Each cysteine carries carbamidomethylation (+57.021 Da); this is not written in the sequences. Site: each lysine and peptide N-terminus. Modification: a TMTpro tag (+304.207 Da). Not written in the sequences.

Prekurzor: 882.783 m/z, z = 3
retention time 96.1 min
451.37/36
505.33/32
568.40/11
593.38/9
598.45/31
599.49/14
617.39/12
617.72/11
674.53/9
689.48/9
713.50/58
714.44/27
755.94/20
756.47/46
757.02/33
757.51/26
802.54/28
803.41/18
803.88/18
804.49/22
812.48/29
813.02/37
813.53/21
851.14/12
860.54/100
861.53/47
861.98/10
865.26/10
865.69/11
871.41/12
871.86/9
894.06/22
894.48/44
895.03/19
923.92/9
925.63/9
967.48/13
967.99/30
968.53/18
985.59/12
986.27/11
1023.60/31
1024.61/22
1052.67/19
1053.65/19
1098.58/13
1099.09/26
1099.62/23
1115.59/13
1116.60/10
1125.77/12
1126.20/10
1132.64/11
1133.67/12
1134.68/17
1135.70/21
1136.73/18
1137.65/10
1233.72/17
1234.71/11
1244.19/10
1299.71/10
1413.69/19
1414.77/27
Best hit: AEPSISYSCNPLYFDFK
Confidence: 99%
Elemental formula: C110[13C]14H182N22[15N]4O35S
Theoretical neutral mass: 2645.3333 Da
Bonds covered: 12 of 16
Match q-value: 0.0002
Protein: G patch domain-containing protein 8 (GPATCH8, Q9UKJ3)
Protein positions: 561-577
Organism: Homo sapiens
Precursor neutral mass: 2645.327 Da
Order not fixed by the main ion series: A1-E2, P3-S4, S6-Y7, S8-C9
Interpreted peaks:
451.37	y1
505.33	b2
598.45	y2
599.49	y2 isotope
617.39	y7++
674.53	y8++
689.48	b4
713.50	y3
714.44	y3 isotope
755.94	b11++
802.54	b5
803.41	b5 isotope
812.48	b12++
860.54	y4
861.53	y4 isotope
894.06	b13++
967.48	b14++
1023.60	y5
1024.61	y5 isotope
1052.67	b7
1098.58	b16++
1136.73	y6
1137.65	y6 isotope
1233.72	y7
1234.71	y7 isotope
1299.71	b9
1413.69	b10

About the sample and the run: The sample material stems from Homo sapiens. Experimental condition: material: cultured cells; extract: OOPS interface (RNA-bound proteins); mixed conditions: mesothelioma patient-derived cell lines 7T, 8T, 13T and healthy primary control cells. The peptides come from proteins digested with trypsin. The instrument was Orbitrap Fusion Lumos, and the fragmentation method was CID. MS2 resolution: low (0.5 m/z tolerance).